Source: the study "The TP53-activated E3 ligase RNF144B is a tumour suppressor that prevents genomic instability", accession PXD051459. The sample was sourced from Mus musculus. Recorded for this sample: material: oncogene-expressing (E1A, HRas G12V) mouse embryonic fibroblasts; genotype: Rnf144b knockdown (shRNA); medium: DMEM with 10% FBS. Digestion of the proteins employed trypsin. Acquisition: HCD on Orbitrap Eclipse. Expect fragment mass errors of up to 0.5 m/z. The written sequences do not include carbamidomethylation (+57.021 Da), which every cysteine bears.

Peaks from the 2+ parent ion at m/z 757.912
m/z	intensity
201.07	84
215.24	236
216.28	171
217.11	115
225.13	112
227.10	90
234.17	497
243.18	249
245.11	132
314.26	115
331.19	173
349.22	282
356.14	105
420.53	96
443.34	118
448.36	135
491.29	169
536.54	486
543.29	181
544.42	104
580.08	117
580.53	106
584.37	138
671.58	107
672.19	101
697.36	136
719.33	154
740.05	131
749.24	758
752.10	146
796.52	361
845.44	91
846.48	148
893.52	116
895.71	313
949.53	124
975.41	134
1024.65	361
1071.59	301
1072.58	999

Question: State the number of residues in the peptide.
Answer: 14 residues long.

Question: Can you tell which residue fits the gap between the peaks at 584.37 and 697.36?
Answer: Spacing 112.99 -> leucine or isoleucine (L/I), residue mass 113.08.

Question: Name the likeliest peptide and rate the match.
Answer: RLAQDLVVEAADSK
Estimated confidence: 99%
Other possibilities: n/a

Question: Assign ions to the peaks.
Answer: y2 (234.17); y3-H2O (331.19); y3 (349.22); b8++ (448.36); y5 (491.29); b5 (584.37); b6 (697.36); y7 (719.33); prec-H2O++ (749.24); b7 (796.52); b8 (895.71); b9 (1024.65)

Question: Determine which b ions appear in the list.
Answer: b5, b6, b7, b8 and b9.